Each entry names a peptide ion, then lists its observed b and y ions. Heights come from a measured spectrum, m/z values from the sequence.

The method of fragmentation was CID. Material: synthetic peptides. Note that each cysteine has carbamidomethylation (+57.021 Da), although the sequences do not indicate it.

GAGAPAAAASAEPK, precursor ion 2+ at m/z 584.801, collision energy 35
186.087 3 b(3)
244.166 9 y(2)
257.124 19 b(4)
354.177 2 b(5)
372.698 1 y(8)^2
373.208 5 y(3)
425.214 4 b(6)
444.245 4 y(4)
456.743 75 y(10)^2
492.261 4 y(11)^2
496.251 8 b(7)
520.772 13 y(12)^2
531.277 7 y(5)
556.291 8 y(13)^2
567.289 27 b(8)
602.314 10 y(6)
638.326 5 b(9)
673.352 13 y(7)
725.358 4 b(10)
744.389 11 y(8)
796.395 6 b(11)
815.426 4 y(9)
912.479 100 y(10)
925.437 8 b(12)
1022.490 2 b(13)
1040.537 2 y(12)

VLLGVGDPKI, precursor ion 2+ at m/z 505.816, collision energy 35
213.160 43 b(2)
260.197 2 y(2)
326.244 15 b(3)
357.250 100 y(3)
383.265 11 b(4)
399.740 32 y(8)^2
440.269 22 b(9)^2
456.282 4 y(9)^2
472.277 11 y(4)
482.334 52 b(5)
529.298 62 y(5)
539.355 7 b(6)
628.366 11 y(6)
654.382 81 b(7)
685.388 52 y(7)
751.435 2 b(8)
798.472 98 y(8)
879.530 19 b(9)
911.556 3 y(9)

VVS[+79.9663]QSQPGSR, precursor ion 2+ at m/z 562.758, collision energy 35
199.144 4 b(2)
319.172 2 y(3)
366.142 2 b(3)
380.191 1 y(7)^2
416.225 100 y(4)
463.690 7 y(8)^2
494.201 2 b(4)
513.224 12 y(9)^2
544.284 13 y(5)
581.233 3 b(5)
631.316 10 y(6)
709.292 20 b(6)
759.374 3 y(7)
926.373 14 y(8)

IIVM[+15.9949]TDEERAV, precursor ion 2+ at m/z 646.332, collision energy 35
227.175 16 b(2)
302.158 3 y(5)^2
326.244 9 b(3)
345.224 13 y(3)
359.672 5 y(6)^2
410.196 3 y(7)^2
473.279 13 b(4)
474.267 25 y(4)
483.713 8 y(8)^2
533.248 100 y(9)^2
552.274 37 b(9)^2
574.327 12 b(5)
587.792 80 b(10)^2
589.790 11 y(10)^2
603.310 13 y(5)
689.354 7 b(6)
718.337 17 y(6)
818.396 7 b(7)
819.384 46 y(7)
947.439 8 b(8)
966.420 37 y(8)
1065.488 55 y(9)
1103.540 5 b(9)
1174.577 3 b(10)

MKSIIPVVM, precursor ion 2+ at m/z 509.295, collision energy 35
150.058 4 y(1)
249.127 14 y(2)
260.143 3 b(2)
385.236 2 b(7)^2
434.770 25 b(8)^2
443.775 4 y(8)^2
445.248 100 y(4)
460.259 7 b(4)
558.332 10 y(5)
573.343 95 b(5)
670.396 1 b(6)
758.448 6 y(7)
769.464 26 b(7)
868.532 39 b(8)
886.543 3 y(8)